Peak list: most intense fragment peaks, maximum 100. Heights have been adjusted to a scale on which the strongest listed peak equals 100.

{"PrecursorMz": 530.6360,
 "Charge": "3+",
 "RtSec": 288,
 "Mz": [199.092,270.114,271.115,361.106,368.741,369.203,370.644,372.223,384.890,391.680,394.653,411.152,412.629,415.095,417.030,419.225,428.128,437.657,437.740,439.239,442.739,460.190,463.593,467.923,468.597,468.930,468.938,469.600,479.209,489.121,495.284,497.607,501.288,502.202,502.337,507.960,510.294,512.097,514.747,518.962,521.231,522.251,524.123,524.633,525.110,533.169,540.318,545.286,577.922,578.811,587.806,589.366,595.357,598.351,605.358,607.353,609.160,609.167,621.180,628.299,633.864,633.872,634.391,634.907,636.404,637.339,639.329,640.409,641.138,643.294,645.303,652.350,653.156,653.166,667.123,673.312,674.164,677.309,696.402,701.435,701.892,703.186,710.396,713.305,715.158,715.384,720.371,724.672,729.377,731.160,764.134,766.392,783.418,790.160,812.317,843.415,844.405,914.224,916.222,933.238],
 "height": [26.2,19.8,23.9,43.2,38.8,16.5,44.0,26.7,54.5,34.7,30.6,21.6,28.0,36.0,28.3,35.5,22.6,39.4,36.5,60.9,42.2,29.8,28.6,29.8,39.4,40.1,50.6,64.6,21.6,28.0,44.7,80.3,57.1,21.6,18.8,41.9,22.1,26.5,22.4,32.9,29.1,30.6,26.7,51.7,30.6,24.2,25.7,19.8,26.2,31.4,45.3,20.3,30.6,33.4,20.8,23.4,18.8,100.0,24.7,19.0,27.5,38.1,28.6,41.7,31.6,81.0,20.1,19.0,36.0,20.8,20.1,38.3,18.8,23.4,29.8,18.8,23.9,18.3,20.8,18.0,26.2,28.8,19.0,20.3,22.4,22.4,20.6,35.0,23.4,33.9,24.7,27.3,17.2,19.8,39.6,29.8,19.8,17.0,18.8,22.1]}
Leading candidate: VSHGSAQVKGHGKKVA (90%)
Mods: none
Theoretical neutral mass: 1588.8798 Da
Precursor error: +4.0 ppm
Share of listed intensity explained: 15%
Cleavages seen: 8 of 15
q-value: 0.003
Neutral mass: 1588.886 Da
Residues whose order the peaks leave open: S5-V8, G10-H11, G12-K13, K14-A16
Identified fragments: 439.239 b9-NH3++ | 468.597 y14+++ | 468.930 y14+++ iso1 | 497.607 y15+++ | 502.337 y5 | 524.633 p-H2O+++ | 605.358 y12++ | 633.864 y13++ | 637.339 b13++ | 696.402 y7 | 766.392 b8

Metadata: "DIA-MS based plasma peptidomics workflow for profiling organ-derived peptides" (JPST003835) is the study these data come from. The sample was taken from Mus musculus. Sample conditions: material: liver; extract: endogenous peptide extract. No protease step here; the peptides were measured undigested. Note that the instrument was timsTOF HT.